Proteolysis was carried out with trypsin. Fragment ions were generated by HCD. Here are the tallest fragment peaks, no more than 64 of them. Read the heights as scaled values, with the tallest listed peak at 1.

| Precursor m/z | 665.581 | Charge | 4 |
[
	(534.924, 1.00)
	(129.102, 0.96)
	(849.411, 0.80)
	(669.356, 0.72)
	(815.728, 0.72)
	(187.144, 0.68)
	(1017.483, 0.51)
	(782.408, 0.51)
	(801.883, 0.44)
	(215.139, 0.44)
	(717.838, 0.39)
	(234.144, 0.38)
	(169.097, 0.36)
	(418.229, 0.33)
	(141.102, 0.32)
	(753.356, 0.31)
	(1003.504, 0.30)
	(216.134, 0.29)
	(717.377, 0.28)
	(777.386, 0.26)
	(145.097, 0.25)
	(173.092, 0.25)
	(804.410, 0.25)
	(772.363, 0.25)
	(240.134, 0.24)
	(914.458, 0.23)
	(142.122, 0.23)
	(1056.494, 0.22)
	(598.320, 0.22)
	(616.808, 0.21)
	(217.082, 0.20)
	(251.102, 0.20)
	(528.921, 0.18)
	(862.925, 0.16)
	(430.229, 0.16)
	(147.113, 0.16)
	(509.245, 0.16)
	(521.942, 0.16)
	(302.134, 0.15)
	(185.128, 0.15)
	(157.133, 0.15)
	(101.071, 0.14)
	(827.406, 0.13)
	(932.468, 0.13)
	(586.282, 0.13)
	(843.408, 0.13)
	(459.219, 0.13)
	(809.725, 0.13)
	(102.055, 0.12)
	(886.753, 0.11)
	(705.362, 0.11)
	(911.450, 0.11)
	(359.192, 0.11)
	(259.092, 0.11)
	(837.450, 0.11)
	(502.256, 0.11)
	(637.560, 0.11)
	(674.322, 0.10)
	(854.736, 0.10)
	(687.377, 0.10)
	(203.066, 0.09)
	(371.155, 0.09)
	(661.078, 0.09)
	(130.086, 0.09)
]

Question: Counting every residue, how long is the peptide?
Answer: 25 residues.

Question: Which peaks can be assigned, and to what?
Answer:
101.071 → immonium Q
102.055 → immonium E
129.102 → y1-18
130.086 → y1-17
147.113 → y1
157.133 → int(AI-28)
173.092 → y3-18^2+
185.128 → int(AI)
187.144 → a2
203.066 → int(DS)
215.139 → b2
216.134 → y2-18
217.082 → int(TD)
234.144 → y2
359.192 → y6^2+
502.256 → y9^2+
534.924 → y15^3+
661.078 → parent-18^4+
705.362 → y20^3+
717.377 → y6
772.363 → b15^2+
777.386 → y22^3+
801.883 → y15^2+
804.410 → y7
815.728 → y23^3+
849.411 → y24^3+
911.450 → b9-18
914.458 → y17^2+
932.468 → y8
1003.504 → y9

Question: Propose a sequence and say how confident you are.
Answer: ITDSEASKPKDGQDAIAQSPEKESK [confident, 99%]
Apparently also in the isolation window: KTEAPAAPAAQETKSDGAPASDSKPGSSEAAPSSK [z=5] - y4 418.229, b4 430.229, b6 598.320, b7 669.356, b9 837.450, y11 1017.483